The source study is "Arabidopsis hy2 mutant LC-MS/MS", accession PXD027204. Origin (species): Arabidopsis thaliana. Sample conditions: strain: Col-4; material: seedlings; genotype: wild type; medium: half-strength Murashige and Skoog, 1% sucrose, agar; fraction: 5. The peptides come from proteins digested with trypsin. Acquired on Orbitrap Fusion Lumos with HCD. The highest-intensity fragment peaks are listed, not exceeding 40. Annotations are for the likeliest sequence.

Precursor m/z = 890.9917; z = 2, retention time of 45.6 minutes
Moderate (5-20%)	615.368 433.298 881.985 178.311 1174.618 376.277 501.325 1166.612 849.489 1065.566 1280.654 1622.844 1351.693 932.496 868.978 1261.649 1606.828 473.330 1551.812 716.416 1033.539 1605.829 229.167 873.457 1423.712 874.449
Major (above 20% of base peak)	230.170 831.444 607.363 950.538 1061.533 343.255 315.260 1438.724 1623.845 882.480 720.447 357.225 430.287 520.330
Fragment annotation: 376.277 y1 +K[TMT6plex]; 433.298 y2 +G; 520.330 y3 +S; 607.363 y4 +S; 720.447 y5 +I; 849.489 y6 +E; 950.538 y7 +T; 1065.566 y8 +D; 1166.612 y9 +T; 1280.654 y10 +N; 1351.693 y11 +A; 1438.724 y12 +S; 343.255 b1 +[TMT6plex]-I; 430.287 b2 +S; 501.325 b3 +A; 615.368 b4 +N; 716.416 b5 +T; 831.444 b6 +D; 932.496 b7 +T; 1061.533 b8 +E; 1174.618 b9 +I; 1261.649 b10 +S; 315.260 a1; 473.330 a3; 1033.539 a8; 881.985 precursor-H2O²⁺; 882.480 precursor-NH3²⁺; 230.170 cleaved tag
Sequences that fit: {"[TMT6plex]-ISANTDTEISSGK[TMT6plex]": "99%"}
Chemical formula: C69[13C]8H131N17[15N]2O28
Calculated mass: 1779.9620 Da
Precursor mass error: +3.8 ppm
Bonds covered: 12 of 12
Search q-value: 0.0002